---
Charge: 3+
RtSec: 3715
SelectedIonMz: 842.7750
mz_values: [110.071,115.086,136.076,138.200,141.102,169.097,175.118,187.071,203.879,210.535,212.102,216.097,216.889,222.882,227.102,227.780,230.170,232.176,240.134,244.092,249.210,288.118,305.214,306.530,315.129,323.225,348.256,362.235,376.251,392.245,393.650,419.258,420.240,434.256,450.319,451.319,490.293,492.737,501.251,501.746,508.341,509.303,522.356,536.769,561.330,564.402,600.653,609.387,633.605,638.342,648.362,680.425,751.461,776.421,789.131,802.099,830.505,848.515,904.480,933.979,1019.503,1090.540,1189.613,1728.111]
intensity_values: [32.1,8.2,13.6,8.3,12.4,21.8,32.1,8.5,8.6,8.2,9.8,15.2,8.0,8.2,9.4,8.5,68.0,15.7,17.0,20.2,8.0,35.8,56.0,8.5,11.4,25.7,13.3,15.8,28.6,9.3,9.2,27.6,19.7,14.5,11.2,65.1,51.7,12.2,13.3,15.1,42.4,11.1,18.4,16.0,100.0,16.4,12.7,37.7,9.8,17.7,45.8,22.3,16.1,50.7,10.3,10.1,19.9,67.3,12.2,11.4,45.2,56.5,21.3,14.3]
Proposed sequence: (+304.21)-NAASQQDAVTEGAMPAATGK(+304.21) [near certain]
PTMs: a TMTpro tag on the N-terminus and a TMTpro tag on K20 | Molecular formula: C93[13C]14H178N26[15N]4O37S | From protein: Myb-binding protein 1A (Mybbp1a, Q7TPV4) | Species: Mus musculus | Observed mass: 2525.303 Da
Labelled peaks:
561.330,b3
848.515,y6
451.319,y1
1090.540,b8
305.214,cleaved tag
490.293,b2
776.421,b5
648.362,b4
1019.503,b7
508.341,y2
609.387,y3
288.118,int. TEG
419.258,b1
680.425,y4
169.097,int. PA
1189.613,b9
244.092,int. QD
830.505,y6-H2O
240.134,int. PAA
751.461,y5
216.097,int. SQ
141.102,int. PA-CO
904.480,b6
315.129,int. QDA
187.071,int. DA

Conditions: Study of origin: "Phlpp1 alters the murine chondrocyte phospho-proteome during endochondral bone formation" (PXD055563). This one is from Mus musculus. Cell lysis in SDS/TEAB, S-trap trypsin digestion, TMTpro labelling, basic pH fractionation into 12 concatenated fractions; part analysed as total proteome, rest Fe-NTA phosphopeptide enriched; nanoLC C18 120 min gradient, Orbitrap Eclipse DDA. Sample details: material: chondrocytes; extract: total protein (unenriched); fraction: 09. The protein sample was treated with trypsin for digestion.